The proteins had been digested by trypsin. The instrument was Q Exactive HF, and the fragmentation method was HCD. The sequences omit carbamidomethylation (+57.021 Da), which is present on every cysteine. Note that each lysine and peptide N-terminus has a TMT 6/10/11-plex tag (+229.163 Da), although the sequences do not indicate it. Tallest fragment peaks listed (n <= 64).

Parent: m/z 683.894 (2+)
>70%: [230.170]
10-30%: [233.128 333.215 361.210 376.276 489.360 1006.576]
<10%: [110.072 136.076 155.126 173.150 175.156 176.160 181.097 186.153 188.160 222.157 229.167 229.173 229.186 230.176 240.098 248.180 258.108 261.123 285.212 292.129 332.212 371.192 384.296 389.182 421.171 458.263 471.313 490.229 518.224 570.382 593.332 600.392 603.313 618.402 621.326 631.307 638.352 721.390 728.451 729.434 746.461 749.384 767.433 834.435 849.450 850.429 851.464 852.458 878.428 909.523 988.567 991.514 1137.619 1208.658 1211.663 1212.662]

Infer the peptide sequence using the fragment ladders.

The precursor ion (m/z 683.894, charge 2+) has a neutral mass of 1365.773 Da.

y series (read from the C-terminus; start 19.018, water plus a proton):
y1 376.276: +357.258 = K(+229.16)
y2 489.360: +113.084 = L/I
y3 618.402: +129.042 = E
y4 746.461: +128.059 = Q
y5 909.523: +163.062 = Y
y6 1006.576: +97.053 = P
Mass difference, last y ion to MH+: 360.20 = M with the terminal +229.16

b-ion series, N-terminus onward, starting at 1.007 (a proton):
b1 361.210: +360.203 = M with the terminal +229.16
b2 458.263: +97.053 = P
b3 621.326: +163.063 = Y
b4 749.384: +128.058 = Q
b5 878.428: +129.044 = E
b6 991.514: +113.086 = L/I
MH+ less water exceeds the last b ion by 357.26, corresponding to K(+229.16)

Matched to MPYQEIK, 1365.773 Da calc. The ladders do not distinguish L from I.

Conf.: 0.99
Peaks accounted for:
  136.076 Y immonium
  230.170 whole tag
  233.128 internal PY-CO
  240.098 internal QE-H2O
  258.108 internal QE
  261.123 internal PY
  292.129 internal YQ
  333.215 a1
  361.210 b1
  371.192 internal QEI
  376.276 y1
  389.182 internal PYQ
  421.171 internal YQE
  458.263 b2
  489.360 y2
  518.224 internal PYQE
  593.332 a3
  600.392 y3-H2O
  603.313 b3-H2O
  618.402 y3
  621.326 b3
  631.307 internal PYQEI
  721.390 a4
  728.451 y4-H2O
  729.434 y4-NH3
  746.461 y4
  749.384 b4
  850.429 a5
  878.428 b5
  909.523 y5
  988.567 y6-H2O
  991.514 b6
  1006.576 y6